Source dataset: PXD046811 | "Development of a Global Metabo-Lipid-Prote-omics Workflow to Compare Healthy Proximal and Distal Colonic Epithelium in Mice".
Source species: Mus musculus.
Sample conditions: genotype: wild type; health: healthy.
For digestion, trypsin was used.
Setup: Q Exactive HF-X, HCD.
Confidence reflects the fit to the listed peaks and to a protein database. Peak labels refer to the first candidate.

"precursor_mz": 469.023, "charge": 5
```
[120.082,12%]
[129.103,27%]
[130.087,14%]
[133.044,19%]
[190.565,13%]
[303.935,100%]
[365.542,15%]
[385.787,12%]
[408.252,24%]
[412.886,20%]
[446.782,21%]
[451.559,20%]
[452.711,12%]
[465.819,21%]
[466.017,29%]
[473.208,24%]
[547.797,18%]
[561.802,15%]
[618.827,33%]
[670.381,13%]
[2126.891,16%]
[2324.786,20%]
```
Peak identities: 473.208 is y8^2+, 408.252 is b7^2+, 561.802 is b9^2+ +C[+57.0215]F, 618.827 is b10^2+ +N, 412.886 is b10^3+, 129.103 is y1-18, 130.087 is y1-17, 120.082 is immonium F, 133.044 is immonium C(cam)
Ranking:
  AKRPKPHC[+57.0215]FNC[+57.0215]GSEEHQMK - 0.60
  anything else - 0.40
Neutral mass: 2340.079 Da